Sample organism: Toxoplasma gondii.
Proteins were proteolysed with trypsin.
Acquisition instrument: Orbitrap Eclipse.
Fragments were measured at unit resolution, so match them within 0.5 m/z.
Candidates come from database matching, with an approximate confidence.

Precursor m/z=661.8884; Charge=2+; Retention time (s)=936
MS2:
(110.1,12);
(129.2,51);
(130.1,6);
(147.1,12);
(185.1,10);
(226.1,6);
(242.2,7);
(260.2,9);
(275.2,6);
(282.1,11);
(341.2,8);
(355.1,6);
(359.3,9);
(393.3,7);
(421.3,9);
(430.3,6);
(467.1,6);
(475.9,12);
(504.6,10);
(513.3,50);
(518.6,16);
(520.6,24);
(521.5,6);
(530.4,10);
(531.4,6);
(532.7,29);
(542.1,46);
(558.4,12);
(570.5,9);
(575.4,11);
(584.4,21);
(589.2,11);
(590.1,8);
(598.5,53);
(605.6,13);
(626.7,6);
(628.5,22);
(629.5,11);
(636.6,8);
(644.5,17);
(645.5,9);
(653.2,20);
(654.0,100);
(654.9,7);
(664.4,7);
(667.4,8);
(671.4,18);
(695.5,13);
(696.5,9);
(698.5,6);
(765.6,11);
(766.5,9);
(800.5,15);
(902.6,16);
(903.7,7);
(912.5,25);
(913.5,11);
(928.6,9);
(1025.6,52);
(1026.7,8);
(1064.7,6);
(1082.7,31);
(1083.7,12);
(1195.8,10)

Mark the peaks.
y1 +K 147.1 | y2 +L 260.2 | y4 +GL 430.3 | y6 +PT 628.5 | y7 +H 765.6 | y8 +H 902.6 | y9++ +H 520.6 | y11++ +AV 605.6 | b2 +IA 185.1 | b4 +VH 421.3 | b5 +H 558.4 | b6 +H 695.5 | b9++ +PTG 475.9 | b11++ +LL 589.2 | y1-H2O 129.2 | y2-H2O 242.2 | y5-H2O 513.3 | a4 393.3 | a5 530.4 | prec-H2O++ 653.2 | immonium H 110.1 | y6 isotope 629.5 | y8 isotope 903.7

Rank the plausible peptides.
IAVHHHPTGLLK, probability 0.99

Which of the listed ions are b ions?
b2, b4, b5, b6, b9 and b11.

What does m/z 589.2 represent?
m/z: 589.2 | Ion: b11++ | Description: the first 11 residues (IAVHHHPTGLL), charge 2+